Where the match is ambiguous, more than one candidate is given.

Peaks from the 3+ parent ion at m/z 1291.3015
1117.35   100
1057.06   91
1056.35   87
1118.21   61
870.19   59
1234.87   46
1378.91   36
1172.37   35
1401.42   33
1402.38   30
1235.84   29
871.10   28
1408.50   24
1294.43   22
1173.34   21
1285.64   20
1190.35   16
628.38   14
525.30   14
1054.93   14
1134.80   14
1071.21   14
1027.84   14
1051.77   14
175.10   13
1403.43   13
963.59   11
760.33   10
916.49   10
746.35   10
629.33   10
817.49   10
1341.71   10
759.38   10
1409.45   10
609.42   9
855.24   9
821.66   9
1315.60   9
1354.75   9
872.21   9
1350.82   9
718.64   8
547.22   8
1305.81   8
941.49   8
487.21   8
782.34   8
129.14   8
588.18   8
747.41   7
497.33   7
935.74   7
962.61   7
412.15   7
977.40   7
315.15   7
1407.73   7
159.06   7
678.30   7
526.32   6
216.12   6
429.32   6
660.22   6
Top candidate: QSVNISLSGCQPAPEGYSPTLQWQQQQVAHFSTVR (confidence 90%)
Modified residues: none
Mass error: +2.0 ppm
Cleavages seen: 13 of 34
Protein's organism: Mus musculus
Precursor neutral mass: 3870.883 Da
Fragment ions: 175.10 [y(1)]; 609.42 [y(5)]; 746.35 [y(6)]; 817.49 [y(7)]; 916.49 [y(8)]; 1172.37 [y(10)]; 1027.84 [y(17)^2]; 1071.21 [y(18)^2]; 1294.43 [y(22)^2]; 216.12 [b(2)]; 315.15 [b(3)]; 429.32 [b(4)]; 1117.35 [b(11)]; 1350.82 [b(25)^2]; 412.15 [b(4)-17]; 525.30 [b(5)-17]; 1056.35 [b(21)-18^2]; 1341.71 [b(25)-18^2]; 159.06 [imm. W]; 526.32 [b(5)-17 iso1]; 1118.21 [b(11) iso1]; 1173.34 [y(10) iso1]

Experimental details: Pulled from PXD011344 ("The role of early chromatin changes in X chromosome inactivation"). This one is from Mus musculus. Conditions of this sample: strain: TX1072 female embryonic stem cell line or derived clone; material: embryonic stem cell nuclear extract; extract: anti-FLAG immunoprecipitation, on-bead digest. Enzyme: trypsin. Acquisition details: instrument Orbitrap Fusion, fragmentation HCD. Fragment tolerance: 0.5 m/z.